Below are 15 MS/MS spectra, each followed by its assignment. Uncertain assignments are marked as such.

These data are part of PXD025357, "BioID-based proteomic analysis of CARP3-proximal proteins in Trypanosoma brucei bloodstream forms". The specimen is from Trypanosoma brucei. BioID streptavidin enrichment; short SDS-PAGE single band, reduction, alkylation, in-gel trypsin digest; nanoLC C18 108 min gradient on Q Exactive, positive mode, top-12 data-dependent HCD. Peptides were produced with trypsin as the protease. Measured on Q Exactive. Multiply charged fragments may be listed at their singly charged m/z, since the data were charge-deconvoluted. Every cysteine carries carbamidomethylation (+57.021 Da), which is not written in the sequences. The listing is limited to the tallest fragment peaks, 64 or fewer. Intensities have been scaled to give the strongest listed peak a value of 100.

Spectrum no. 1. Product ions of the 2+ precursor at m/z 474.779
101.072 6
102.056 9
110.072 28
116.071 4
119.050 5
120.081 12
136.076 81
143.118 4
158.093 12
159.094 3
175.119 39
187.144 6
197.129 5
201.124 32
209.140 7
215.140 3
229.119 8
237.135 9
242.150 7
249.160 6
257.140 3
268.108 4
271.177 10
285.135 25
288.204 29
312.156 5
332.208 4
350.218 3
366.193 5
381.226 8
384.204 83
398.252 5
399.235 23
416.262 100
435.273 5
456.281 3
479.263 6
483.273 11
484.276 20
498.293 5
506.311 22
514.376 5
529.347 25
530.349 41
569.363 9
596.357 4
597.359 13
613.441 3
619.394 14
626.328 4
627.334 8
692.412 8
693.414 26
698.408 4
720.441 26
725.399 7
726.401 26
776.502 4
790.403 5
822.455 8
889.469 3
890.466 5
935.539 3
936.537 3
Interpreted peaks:
- 175.12: y1
- 288.20: y2
- 435.27: y3
- 506.31: y4
- 619.39: y5
- 720.44: y6
- 229.12: b2
- 158.09: y1-NH3
- 271.18: y2-NH3
- 312.16: b3-H2O
- 201.12: a2
- 120.08: F immonium
- 159.09: y1-NH3 iso1
Best candidate: DLTLAFIR (confidence 0.95)

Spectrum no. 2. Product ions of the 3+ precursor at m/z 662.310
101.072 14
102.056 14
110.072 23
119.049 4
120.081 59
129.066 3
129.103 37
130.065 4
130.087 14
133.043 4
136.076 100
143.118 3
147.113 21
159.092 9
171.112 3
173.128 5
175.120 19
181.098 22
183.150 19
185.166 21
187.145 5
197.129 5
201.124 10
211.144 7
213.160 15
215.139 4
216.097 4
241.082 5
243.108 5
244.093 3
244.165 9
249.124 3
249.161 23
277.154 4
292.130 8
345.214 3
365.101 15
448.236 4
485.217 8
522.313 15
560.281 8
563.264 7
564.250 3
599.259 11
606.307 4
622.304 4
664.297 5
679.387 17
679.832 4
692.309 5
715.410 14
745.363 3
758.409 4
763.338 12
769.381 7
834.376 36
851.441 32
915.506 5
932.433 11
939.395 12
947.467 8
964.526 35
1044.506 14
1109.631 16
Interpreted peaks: -
Best candidate: unassigned

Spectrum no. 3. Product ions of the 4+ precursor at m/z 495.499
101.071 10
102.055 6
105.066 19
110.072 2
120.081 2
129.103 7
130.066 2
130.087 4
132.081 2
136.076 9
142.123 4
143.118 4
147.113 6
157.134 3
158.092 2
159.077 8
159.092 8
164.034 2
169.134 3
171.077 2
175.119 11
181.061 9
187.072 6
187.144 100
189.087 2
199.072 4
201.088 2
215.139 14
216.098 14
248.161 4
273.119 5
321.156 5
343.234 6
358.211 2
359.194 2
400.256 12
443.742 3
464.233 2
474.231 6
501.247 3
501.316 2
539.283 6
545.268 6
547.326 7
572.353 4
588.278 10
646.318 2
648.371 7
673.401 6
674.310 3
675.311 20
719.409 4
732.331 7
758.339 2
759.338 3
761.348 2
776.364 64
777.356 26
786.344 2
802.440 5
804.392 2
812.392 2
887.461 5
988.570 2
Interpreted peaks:
- 175.12: y1
- 646.32: b13 2+
- 158.09: y1-NH3
- 539.28: y9-NH3 2+
- 101.07: Q immonium
- 102.06: E immonium
- 110.07: H immonium
Best candidate: AAAAEAAEAERLHQENAAR (confidence 0.35)

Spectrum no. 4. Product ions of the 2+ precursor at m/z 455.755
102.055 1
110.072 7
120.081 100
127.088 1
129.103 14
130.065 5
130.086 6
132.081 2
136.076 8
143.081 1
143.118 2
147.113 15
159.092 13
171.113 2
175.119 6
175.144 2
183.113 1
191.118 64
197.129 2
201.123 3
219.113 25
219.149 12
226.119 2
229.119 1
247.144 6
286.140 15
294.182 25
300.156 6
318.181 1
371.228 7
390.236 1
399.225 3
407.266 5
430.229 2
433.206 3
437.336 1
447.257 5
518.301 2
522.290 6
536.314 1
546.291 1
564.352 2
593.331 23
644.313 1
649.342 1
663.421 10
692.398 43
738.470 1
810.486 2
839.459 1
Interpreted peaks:
- 147.11: y1
- 294.18: y2
- 407.27: y3
- 536.31: y4
- 593.33: y5
- 318.18: b3
- 129.10: y1-H2O
- 130.09: y1-NH3
- 390.24: y3-NH3
- 518.30: y4-H2O
- 300.16: int GEL
- 102.06: E immonium
- 120.08: F immonium
Best candidate: FLGGELFK (confidence 0.85)

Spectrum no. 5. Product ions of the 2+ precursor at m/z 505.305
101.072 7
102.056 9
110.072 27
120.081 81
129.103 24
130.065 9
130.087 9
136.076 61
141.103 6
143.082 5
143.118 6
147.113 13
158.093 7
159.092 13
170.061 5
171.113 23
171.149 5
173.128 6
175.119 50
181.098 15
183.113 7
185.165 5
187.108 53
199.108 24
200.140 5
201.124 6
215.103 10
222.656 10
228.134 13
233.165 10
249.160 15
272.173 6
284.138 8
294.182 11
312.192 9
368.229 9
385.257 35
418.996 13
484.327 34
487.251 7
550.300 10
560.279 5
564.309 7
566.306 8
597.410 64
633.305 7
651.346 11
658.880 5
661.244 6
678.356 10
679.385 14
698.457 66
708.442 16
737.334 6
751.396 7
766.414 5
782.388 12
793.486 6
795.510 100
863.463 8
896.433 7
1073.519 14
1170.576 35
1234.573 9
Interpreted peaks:
- 175.12: y1
- 385.26: y3
- 484.33: y4
- 597.41: y5
- 698.46: y6
- 795.51: y7
- 215.10: b2
- 158.09: y1-NH3
- 368.23: y3-NH3
- 187.11: a2
- 294.18: int PTI-H2O
- 312.19: int PTI
Best candidate: DVPTIVPLR (confidence 0.98)

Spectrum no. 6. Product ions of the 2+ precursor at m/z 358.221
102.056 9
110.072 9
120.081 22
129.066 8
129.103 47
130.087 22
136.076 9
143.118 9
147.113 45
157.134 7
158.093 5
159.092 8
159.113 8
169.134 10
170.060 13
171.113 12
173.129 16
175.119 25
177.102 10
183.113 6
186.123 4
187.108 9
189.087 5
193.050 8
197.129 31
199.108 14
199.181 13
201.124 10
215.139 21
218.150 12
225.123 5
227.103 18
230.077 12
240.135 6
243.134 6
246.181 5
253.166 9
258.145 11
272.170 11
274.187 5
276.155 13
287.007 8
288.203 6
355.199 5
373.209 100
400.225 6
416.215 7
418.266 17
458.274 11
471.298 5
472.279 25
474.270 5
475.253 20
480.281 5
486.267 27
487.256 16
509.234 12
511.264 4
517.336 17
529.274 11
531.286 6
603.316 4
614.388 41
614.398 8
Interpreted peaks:
- 147.11: y1
- 218.15: y2
- 418.27: y4
- 517.34: y5
- 614.39: y6
- 199.11: b2
- 129.10: y1-H2O
- 130.09: y1-NH3
- 201.12: y2-NH3
- 480.28: b5-H2O
- 171.11: a2
Best candidate: TPVSIAK (confidence 0.85)

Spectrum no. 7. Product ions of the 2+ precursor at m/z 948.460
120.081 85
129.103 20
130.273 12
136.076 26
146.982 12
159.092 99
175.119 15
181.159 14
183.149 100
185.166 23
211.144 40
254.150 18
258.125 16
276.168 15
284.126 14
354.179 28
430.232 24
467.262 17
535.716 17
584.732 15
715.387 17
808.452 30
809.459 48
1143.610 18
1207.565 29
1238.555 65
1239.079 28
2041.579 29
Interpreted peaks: -
Best candidate: unknown

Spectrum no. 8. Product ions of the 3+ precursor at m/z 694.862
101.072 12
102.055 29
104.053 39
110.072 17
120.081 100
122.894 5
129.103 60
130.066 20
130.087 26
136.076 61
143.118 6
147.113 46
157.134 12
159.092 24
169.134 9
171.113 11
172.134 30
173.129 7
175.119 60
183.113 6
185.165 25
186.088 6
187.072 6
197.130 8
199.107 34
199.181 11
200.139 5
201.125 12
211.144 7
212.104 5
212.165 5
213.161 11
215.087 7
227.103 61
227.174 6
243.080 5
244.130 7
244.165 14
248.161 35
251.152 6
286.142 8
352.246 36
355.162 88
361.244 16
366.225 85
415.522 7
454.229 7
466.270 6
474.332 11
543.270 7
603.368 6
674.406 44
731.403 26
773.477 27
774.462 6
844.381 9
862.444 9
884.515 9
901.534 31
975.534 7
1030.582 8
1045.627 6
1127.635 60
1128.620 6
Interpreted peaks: -
Best candidate: unidentified

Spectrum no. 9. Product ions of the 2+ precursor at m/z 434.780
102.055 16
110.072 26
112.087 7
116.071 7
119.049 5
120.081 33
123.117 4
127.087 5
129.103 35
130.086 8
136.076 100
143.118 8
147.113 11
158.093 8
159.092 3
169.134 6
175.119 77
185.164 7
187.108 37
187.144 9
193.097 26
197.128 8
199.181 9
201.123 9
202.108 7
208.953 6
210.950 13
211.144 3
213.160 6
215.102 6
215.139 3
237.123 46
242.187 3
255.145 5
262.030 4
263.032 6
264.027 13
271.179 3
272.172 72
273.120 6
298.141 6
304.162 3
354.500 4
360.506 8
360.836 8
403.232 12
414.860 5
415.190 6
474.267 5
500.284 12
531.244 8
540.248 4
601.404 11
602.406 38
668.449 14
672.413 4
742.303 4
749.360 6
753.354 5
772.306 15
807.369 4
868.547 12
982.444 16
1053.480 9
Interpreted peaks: -
Best candidate: no peptide assigned

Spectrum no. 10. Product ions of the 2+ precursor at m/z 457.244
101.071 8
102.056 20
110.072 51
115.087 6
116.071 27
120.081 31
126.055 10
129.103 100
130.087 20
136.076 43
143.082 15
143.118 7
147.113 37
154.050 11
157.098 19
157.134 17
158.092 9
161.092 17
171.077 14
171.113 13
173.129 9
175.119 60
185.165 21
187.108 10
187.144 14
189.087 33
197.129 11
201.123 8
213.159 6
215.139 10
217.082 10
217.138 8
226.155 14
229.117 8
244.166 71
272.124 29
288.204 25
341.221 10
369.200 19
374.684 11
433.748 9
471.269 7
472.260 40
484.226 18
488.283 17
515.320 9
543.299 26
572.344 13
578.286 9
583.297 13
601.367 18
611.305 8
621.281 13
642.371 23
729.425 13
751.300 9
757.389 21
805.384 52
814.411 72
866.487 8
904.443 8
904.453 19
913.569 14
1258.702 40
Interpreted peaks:
- 147.11: y1
- 244.17: y2
- 472.26: y4
- 543.30: y5
- 642.37: y6
- 757.39: y7
- 814.41: y8
- 157.10: b2
- 272.12: b3
- 130.09: y1-NH3
- 226.16: y2-H2O
- 129.10: a2
Best candidate: VGDVAPMPK (confidence 0.90)

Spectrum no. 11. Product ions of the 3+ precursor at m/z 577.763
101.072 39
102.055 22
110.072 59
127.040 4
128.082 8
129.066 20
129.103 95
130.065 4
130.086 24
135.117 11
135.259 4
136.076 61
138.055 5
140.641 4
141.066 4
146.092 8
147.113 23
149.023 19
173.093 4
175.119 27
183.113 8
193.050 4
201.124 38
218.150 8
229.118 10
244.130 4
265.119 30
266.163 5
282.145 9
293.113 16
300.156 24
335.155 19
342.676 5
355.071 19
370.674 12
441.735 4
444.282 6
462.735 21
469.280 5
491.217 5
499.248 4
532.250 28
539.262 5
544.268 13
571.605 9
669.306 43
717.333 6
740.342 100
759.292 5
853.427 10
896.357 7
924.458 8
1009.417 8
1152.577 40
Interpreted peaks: -
Best candidate: no reliable match

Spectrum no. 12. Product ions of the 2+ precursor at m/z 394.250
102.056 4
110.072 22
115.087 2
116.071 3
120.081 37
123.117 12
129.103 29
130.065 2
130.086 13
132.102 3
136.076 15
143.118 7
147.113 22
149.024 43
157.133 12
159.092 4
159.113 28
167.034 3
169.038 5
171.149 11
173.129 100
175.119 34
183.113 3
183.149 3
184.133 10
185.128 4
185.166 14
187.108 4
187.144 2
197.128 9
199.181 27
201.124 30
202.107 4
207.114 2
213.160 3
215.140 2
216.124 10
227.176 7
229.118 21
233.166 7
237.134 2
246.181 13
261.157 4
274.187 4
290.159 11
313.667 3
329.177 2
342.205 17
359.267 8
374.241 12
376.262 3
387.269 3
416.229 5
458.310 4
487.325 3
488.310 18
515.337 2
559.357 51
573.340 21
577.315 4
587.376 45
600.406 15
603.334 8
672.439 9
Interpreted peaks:
- 147.11: y1
- 246.18: y2
- 359.27: y3
- 488.31: y4
- 587.38: y5
- 201.12: b2
- 129.10: y1-H2O
- 130.09: y1-NH3
- 183.11: b2-H2O
- 173.13: a2
- 342.21: int LVE
- 102.06: E immonium
Best candidate: SLVELVK (confidence 0.70); else SIVELVK (confidence 0.10)

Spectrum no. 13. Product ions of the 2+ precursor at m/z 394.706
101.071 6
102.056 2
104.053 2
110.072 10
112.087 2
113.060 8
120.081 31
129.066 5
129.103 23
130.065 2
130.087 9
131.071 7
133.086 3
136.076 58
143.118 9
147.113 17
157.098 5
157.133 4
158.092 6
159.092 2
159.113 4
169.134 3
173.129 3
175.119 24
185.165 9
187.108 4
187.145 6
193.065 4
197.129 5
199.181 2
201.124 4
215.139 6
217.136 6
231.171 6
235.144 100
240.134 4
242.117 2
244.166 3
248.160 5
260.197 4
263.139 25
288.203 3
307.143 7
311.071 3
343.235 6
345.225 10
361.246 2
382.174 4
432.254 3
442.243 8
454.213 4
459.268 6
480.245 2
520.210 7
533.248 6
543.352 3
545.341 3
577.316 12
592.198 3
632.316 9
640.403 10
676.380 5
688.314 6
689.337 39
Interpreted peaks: -
Best candidate: no confident match

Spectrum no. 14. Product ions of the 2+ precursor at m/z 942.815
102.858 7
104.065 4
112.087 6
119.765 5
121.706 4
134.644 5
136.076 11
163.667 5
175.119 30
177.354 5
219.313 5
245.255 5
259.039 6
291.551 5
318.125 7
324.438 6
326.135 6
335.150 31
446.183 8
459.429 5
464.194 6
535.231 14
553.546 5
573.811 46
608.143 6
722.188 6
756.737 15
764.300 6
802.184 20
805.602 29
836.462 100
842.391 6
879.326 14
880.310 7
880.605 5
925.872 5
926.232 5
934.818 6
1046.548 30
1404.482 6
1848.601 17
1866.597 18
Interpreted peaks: -
Best candidate: no confident match

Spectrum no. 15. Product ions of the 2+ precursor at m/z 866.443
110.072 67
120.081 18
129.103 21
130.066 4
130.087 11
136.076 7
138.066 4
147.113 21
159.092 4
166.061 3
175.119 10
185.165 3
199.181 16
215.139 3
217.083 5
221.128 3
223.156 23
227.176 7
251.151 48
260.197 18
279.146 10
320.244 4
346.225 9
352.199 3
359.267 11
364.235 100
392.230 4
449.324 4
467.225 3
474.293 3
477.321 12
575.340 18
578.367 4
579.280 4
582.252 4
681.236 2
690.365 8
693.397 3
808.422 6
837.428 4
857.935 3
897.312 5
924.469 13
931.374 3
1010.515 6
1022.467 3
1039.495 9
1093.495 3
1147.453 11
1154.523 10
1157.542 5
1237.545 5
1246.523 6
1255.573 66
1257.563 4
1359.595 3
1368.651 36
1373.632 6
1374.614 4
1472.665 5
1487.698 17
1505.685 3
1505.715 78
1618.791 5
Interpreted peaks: -
Best candidate: unidentified